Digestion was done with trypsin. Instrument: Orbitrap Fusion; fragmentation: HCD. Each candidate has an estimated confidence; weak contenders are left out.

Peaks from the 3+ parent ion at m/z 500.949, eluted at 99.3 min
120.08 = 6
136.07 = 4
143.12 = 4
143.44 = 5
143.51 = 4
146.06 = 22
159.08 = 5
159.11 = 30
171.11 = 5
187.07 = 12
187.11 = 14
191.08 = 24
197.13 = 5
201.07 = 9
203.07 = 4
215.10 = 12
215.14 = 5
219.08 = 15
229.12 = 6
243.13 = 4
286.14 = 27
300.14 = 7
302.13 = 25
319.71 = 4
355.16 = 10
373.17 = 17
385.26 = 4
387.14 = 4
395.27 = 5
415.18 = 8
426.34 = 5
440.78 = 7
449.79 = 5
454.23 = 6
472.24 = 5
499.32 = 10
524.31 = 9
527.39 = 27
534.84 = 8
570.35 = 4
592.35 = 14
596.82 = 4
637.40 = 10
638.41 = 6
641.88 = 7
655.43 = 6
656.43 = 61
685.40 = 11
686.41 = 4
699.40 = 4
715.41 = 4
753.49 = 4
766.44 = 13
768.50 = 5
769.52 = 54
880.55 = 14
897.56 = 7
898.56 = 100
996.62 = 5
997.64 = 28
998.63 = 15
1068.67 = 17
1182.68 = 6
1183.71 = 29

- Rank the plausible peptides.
  1. MSVDAVEIETLR[Label:13C(6)]K[Label:2H(4)] (0.99)

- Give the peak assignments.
  internal-AV-CO (143.12) | internal-DA-CO (159.08) | internal-SV-CO (159.11) | internal-AV (171.11) | internal-DA (187.07) | internal-SV (187.11) | a(2) (191.08) | internal-TL-H2O (197.13) | b(2)-H2O (201.07) | internal-VD (215.10) | internal-TL (215.14) | b(2) (219.08) | internal-VE (229.12) | internal-EI (243.13) | internal-VDA (286.14) | b(3)-H2O (300.14) | internal-SVD (302.13) | y(5)-H2O++ (319.71) | internal-SVDA (373.17) | y(6)++ (385.26) | internal-DAVE (415.18) | y(3) (426.34) | y(7)-H2O++ (440.78) | y(7)++ (449.79) | y(8)++ (499.32) | y(4) (527.39) | y(9)++ (534.84) | y(10)++ (592.35) | y(11)++ (641.88) | y(5) (656.43) | y(12)++ (685.40) | y(6) (769.52) | y(7)-H2O (880.55) | y(7) (898.56) | y(8) (997.64) | y(9) (1068.67)

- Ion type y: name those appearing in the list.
  y3, y4, y5, y6, y7, y8, y9, y10, y11 and y12.